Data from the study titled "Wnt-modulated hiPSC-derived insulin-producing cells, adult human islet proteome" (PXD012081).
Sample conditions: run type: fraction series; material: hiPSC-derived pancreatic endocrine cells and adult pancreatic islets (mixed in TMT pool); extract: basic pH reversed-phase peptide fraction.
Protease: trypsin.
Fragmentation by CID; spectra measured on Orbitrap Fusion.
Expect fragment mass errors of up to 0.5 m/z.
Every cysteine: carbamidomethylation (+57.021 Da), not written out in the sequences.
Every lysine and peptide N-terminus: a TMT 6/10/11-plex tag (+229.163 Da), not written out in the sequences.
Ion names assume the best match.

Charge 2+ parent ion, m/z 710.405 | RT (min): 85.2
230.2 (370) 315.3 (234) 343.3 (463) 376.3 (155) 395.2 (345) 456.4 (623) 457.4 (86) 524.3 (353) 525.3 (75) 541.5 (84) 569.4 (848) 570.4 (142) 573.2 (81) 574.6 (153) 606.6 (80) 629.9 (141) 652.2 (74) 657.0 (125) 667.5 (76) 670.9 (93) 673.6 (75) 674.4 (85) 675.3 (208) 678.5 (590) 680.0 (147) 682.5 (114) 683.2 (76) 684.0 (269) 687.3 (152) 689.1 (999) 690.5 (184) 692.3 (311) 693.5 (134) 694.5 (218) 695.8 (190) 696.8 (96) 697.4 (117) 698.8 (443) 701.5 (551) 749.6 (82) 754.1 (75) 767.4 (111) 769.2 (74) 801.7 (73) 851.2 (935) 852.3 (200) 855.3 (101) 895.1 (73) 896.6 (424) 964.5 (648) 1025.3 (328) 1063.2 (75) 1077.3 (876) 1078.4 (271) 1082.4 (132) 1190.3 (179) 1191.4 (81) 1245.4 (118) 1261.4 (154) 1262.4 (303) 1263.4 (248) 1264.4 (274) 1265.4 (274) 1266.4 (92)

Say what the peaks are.
395.2 y3 +GYR, 524.3 y4 +E, 851.2 y7 +PTE, 964.5 y8 +L, 343.3 b1 +I, 456.4 b2 +I, 569.4 b3 +L, 896.6 b6 +PTE, 749.6 b5-H2O, 315.3 a1, 541.5 a3, 701.5 precursor-H2O^2+, 457.4 b2 isotope, 525.3 y4 isotope, 570.4 b3 isotope, 852.3 y7 isotope

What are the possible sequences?
IILPTEEGYR (0.99)

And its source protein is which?
rRNA N(6)-adenosine-methyltransferase ZCCHC4 (ZCCHC4, Q9H5U6), residues 369 to 378.

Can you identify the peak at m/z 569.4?
The peak at m/z 569.4 is b3: the first 3 residues (IIL), charge 1+.